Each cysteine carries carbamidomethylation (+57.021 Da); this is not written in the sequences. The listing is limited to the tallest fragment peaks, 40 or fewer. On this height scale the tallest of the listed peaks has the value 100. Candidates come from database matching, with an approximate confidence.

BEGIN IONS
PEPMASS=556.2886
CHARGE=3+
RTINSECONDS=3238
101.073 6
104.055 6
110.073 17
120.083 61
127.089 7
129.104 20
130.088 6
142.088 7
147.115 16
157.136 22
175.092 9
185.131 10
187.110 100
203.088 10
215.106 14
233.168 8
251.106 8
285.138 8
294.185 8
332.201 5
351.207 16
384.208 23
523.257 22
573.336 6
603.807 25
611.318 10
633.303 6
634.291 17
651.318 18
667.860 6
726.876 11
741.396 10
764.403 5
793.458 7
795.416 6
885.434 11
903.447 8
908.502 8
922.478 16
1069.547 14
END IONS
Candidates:
  DVFVHFSAIQGDGFK: very high
Calculated mass: 1665.8151 Da
Precursor mass error: +17.3 ppm
Backbone bonds with an ion: 10 of 14
Order taken from the database: D1-V2, F3-V4, S7-A8, G11-D12
Matched peaks: 187.11 [a2] | 120.08 [immonium F] | 603.81 [y11(2+)] | 384.21 [internal FVH] | 157.14 [internal AI-28] | 523.26 [y5] | 129.10 [y1-18] | 651.32 [y6] | 634.29 [y6-17] | 110.07 [immonium H] | 922.48 [y9] | 351.21 [y3] | 147.12 [y1] | 1069.55 [y10] | 215.11 [b2] | 726.88 [y13(2+)] | 885.43 [b8-18] | 185.13 [internal AI] | 285.14 [internal HF] | 294.19 [y2] | 903.45 [b8] | 130.09 [y1-17] | 633.30 [y6-18] | 101.07 [immonium Q] | 764.40 [y7]

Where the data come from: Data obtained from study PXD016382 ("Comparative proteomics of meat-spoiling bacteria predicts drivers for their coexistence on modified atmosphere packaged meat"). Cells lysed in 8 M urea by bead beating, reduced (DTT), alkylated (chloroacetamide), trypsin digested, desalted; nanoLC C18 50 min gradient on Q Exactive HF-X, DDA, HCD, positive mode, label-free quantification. Sample conditions: material: bacterial cells; medium: meat simulation medium; time: exponential growth phase. The peptides come from proteins digested with trypsin. The peptide ions were fragmented by HCD; the mass spectrometer was Q Exactive HF-X.